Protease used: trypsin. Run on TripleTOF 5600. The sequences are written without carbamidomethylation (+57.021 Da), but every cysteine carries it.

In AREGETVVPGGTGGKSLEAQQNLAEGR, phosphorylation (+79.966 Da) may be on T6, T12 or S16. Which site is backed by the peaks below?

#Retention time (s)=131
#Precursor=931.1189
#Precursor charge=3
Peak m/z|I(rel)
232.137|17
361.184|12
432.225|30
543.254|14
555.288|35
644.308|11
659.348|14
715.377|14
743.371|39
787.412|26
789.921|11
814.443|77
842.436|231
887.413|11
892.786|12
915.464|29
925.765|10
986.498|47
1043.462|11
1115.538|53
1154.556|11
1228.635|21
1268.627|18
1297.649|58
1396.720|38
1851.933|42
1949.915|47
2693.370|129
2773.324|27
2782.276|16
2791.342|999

A fit to b14 at 1268.627 and b15 at 1396.720 is obtained with S16 and not with T12. The fragment evidence, b7 at 743.371, b8 at 842.436 and y19 at 1949.915, agrees with S16 but not with T6. The site is S16, that is, AREGETVVPGGTGGKS(ph)LEAQQNLAEGR.

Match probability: 0.99
Fragment ions: 232.137 -> y2; 361.184 -> y3; 432.225 -> y4; 543.254 -> b5; 644.308 -> b6; 659.348 -> y6; 715.377 -> a7; 743.371 -> b7; 787.412 -> y7; 789.921 -> b17-H3PO4(2+); 814.443 -> a8; 842.436 -> b8; 915.464 -> y8; 986.498 -> y9; 1115.538 -> y10; 1228.635 -> y11; 1268.627 -> b14; 1297.649 -> y12-H3PO4; 1396.720 -> b15; 1851.933 -> y19-H3PO4; 1949.915 -> y19; 2791.342 -> prec